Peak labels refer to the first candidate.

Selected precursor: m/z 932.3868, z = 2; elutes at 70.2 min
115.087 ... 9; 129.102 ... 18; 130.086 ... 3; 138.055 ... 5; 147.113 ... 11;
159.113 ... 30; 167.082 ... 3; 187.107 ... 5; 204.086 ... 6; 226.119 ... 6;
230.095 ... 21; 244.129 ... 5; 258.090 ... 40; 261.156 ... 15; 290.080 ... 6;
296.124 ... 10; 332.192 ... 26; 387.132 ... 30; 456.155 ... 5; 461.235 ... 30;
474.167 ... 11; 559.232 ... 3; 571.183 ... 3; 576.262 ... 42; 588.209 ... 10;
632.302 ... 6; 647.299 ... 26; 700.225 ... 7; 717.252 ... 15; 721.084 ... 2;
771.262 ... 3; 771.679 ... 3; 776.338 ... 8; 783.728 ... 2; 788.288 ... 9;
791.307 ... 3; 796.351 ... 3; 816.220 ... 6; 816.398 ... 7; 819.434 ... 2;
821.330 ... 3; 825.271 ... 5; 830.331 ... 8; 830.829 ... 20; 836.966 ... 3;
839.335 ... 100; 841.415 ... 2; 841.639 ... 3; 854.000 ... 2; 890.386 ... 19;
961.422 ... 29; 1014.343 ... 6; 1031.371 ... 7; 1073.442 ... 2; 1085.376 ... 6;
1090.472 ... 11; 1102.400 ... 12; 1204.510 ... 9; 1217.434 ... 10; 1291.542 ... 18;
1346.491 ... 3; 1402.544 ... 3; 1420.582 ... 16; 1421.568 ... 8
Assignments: 129.102 y1-H2O | 130.086 y1-NH3 | 147.113 y1 | 159.113 a2 | 187.107 b2 | 230.095 PC(cam)-CO internal | 244.129 y2-NH3 | 258.090 PC(cam) internal | 261.156 y2 | 290.080 C(cam)E internal | 332.192 y3 | 387.132 PC(cam)E internal | 461.235 y4 | 474.167 PC(cam)ES internal | 559.232 y5-NH3 | 576.262 y5 | 588.209 PC(cam)ESN internal | 647.299 y6 | 717.252 PC(cam)ESNE internal | 776.338 y7 | 830.331 y15-H2O^2 | 830.829 y15-NH3^2 | 839.335 y15^2 | 890.386 y8 | 961.422 y9 | 1073.442 y10-NH3 | 1090.472 y10 | 1204.510 y11 | 1291.542 y12 | 1420.582 y13
Possible sequences:
- SVPC(cam)ESNEANEAN(deam)EANK 99%
PTMs: carbamidomethylation on C4 and deamidation on N13 | Precursor mass error: +0.1 ppm | Bonds covered: 14 of 16 | Protein match: Sperm protein associated with the nucleus on the X chromosome B1 (SPANXB1, Q9NS25) | Species: Homo sapiens | Neutral mass: 1862.759 Da

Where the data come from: Organism: Homo sapiens. Sample details: material: ejaculated spermatozoa. The digestion used trypsin. Fragmented by HCD.